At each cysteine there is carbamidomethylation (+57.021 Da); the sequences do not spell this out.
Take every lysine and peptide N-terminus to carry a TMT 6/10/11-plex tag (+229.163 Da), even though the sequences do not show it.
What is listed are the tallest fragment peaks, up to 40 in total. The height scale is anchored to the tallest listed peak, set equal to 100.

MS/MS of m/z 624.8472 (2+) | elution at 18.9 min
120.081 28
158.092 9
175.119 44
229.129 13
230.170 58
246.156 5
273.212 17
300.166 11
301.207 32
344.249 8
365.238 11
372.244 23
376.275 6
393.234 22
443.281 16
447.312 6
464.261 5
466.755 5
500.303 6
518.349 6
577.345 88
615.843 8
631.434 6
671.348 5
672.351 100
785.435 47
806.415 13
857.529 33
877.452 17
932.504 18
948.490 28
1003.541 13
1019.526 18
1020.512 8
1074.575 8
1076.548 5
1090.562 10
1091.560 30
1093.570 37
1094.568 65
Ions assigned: y1 +R = 175.119; y2 +A = 246.156; y4 +FA = 464.261; y5 +L = 577.345; y8 +GGD = 806.415; y9 +A = 877.452; y10 +A = 948.490; b1 +A = 301.207; b2 +A = 372.244; b3 +A = 443.281; b4 +G = 500.303; b6 +GD = 672.351; b7 +L = 785.435; b8 +F = 932.504; b9 +A = 1003.541; b10 +A = 1074.575; y1-NH3 = 158.092; y2-NH3 = 229.129; y3-NH3 = 300.166; a1 = 273.212; a2 = 344.249; precursor-H2O 2+ = 615.843; imm(F) = 120.081; cleaved tag = 230.170
Candidate: AAAGGDLFAAR (0.99)
Mods: only the fixed ones
Mass error: -2.1 ppm
Matched intensity: 69%
Bonds covered: 9 of 10
Protein's organism: Chaetomium thermophilum
Precursor neutral mass: 1247.680 Da

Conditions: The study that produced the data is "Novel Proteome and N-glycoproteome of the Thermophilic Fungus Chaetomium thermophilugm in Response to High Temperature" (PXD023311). The material is from Thermochaetoides thermophila. Protein cleavage by trypsin. Acquired on Q Exactive Plus with HCD.